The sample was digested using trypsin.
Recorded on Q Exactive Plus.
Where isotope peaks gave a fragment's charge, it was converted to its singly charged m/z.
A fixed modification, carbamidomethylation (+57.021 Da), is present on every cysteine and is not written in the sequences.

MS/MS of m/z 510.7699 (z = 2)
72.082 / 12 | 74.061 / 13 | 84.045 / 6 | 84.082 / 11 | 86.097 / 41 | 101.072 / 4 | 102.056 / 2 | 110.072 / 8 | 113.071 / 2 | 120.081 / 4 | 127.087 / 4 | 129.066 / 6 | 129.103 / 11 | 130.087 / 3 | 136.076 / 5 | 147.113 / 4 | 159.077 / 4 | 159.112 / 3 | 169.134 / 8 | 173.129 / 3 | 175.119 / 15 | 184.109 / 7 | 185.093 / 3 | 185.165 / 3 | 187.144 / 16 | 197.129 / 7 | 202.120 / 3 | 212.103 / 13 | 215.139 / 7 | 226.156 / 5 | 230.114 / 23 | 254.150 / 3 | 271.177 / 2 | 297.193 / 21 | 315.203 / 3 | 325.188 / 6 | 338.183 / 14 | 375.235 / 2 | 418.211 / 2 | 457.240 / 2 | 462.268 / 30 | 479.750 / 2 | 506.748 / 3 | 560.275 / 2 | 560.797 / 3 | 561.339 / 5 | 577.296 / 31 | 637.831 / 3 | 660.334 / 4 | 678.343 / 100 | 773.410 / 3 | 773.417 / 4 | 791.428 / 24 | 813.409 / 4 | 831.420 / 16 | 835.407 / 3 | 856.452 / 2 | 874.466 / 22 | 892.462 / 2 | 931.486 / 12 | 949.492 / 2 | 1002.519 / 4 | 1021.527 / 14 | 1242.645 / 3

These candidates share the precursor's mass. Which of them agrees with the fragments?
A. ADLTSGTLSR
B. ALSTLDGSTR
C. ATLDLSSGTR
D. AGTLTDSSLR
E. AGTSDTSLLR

Candidate D: AGTLTDSSLR.

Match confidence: near certain, 99%
Annotation:
74.061,Imm-T
86.097,Imm-L/I
101.072,a2
129.066,b2
159.077,internal GT
175.119,y1
187.144,internal TL-CO
197.129,internal TL-H2O
202.120,a3
212.103,b3-H2O
215.139,internal TL
230.114,b3
271.177,y2-NH3
325.188,b4-H2O
375.235,y3
462.268,y4
577.296,y5
660.334,y6-H2O
678.343,y6
773.417,y7-H2O
791.428,y7
874.466,y8-H2O
931.486,y9-H2O
949.492,y9